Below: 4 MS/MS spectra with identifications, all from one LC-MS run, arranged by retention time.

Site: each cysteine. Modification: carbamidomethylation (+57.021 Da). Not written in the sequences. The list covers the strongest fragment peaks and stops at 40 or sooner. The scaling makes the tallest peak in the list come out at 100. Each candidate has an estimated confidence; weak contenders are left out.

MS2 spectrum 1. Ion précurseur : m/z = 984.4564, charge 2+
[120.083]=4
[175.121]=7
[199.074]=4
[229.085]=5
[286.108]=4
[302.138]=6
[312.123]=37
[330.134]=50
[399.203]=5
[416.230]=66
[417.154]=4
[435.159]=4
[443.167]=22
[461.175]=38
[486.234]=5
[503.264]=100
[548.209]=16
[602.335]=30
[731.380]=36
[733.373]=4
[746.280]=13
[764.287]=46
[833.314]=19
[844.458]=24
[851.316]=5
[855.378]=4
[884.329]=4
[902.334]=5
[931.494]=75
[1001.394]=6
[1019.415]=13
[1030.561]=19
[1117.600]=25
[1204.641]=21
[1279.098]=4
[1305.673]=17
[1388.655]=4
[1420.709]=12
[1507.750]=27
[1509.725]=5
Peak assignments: {"175.12": "y1+", "229.09": "b2+", "302.14": "a3+", "312.12": "b3-H2O+", "330.13": "b3+", "399.20": "y4-NH3+", "416.23": "y4+", "435.16": "internal DTMS", "443.17": "b4-H2O+", "461.18": "b4+", "486.23": "y5-NH3+", "503.26": "y5+", "548.21": "b5+", "602.34": "y6+", "731.38": "y7+", "746.28": "b7-H2O+", "764.29": "b7+", "833.31": "b8-H2O+", "844.46": "y8+", "851.32": "b8+", "931.49": "y9+", "1019.42": "b10-H2O+", "1030.56": "y10+", "1117.60": "y11+", "1204.64": "y12+", "1305.67": "y13+", "1420.71": "y14+", "1507.75": "y15+"}
Best hit: [Acetyl]-ADTMSDTSSVSLEVSPGSR [secure]
Elemental formula: C78H130N22O35S; Theoretical neutral mass: 1966.8790 Da; Precursor error: +9.8 ppm; Matched intensity: 94%; Protein's organism: Homo sapiens; Neutral mass: 1966.898 Da; Order not shown by the fragments: A1-D2, P16-S18

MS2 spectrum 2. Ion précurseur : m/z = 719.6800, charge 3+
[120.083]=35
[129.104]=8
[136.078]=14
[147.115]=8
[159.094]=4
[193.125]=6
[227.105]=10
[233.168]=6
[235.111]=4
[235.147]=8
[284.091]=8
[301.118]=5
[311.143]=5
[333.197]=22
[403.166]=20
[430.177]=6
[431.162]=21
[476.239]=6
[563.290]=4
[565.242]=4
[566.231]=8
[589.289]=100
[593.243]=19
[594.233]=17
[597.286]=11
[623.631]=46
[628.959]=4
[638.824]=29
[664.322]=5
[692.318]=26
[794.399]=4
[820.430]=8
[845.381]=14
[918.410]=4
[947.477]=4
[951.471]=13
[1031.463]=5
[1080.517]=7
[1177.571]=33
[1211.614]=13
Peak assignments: {"120.08": "imm. F", "129.10": "y1-H2O+", "136.08": "imm. Y", "147.12": "y1+", "159.09": "imm. W", "227.11": "internal PE", "301.12": "internal QGD", "311.14": "internal FY", "333.20": "y2+", "476.24": "y7++", "563.29": "y4+", "589.29": "y9++", "638.82": "y10++", "820.43": "y6+", "951.47": "y7+", "1080.52": "y8+", "1177.57": "y9+"}
Best hit: [Carbamyl]-ARQGDFYVPEMKETEWK [secure]
Elemental formula: C96H141N25O30S; Theoretical neutral mass: 2155.9997 Da; Precursor error: +8.6 ppm; Matched intensity: 54%; Protein's organism: Homo sapiens; Neutral mass: 2156.018 Da; Order not shown by the fragments: A1-Y7, K12-E13, T14-E15

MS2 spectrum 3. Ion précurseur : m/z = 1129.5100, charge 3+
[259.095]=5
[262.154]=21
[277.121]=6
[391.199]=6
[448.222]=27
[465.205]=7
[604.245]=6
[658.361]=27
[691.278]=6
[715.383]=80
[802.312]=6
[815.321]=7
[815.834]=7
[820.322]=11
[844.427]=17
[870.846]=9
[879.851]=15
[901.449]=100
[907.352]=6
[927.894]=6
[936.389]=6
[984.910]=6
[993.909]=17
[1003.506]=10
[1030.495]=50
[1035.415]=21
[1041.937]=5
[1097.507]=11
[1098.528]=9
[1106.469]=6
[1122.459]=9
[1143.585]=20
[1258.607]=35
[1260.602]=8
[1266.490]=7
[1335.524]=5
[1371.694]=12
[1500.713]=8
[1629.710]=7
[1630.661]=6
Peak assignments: {"259.10": "internal EE", "262.15": "y2+", "277.12": "internal FE", "391.20": "y3+", "448.22": "y4+", "658.36": "y6+", "715.38": "y7+", "844.43": "y8+", "901.45": "y9+", "1030.50": "y10+", "1143.59": "y11+", "1258.61": "y12+", "1371.69": "y13+"}
Best hit: TRSEHSYSESGASGSSFEELDLEGEGPLGESR [probable]
Elemental formula: C139H212N40O59; Theoretical neutral mass: 3385.4818 Da; Precursor error: +7.8 ppm; Matched intensity: 64%; Protein's organism: Homo sapiens; Neutral mass: 3385.508 Da; Order not shown by the fragments: T1-E19, P27-L28, S31-R32

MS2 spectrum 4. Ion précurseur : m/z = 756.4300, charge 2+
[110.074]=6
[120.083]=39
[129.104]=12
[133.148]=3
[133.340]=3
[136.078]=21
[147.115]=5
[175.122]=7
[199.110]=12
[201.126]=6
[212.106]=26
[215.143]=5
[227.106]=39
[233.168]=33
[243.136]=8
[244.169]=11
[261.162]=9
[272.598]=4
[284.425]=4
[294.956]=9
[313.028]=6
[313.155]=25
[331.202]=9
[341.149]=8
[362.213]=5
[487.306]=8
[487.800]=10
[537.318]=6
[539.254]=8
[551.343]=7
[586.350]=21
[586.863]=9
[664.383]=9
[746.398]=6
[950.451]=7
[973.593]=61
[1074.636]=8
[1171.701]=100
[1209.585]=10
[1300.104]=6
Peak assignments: {"175.12": "y1+", "487.31": "y7++", "586.35": "y9++", "973.59": "y7+", "1074.64": "y8+", "1171.70": "y9+"}
Best hit: [Carbamyl]-TVPPTRSRSRRR [probable]
Elemental formula: C60H110N28O18; Theoretical neutral mass: 1510.8553 Da; Precursor error: -6.5 ppm; Matched intensity: 35%; Neutral mass: 1510.845 Da; Order not shown by the fragments: T1-P3, R6-R11

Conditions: The sample originates from Homo sapiens. Spectra were acquired by HCD fragmentation.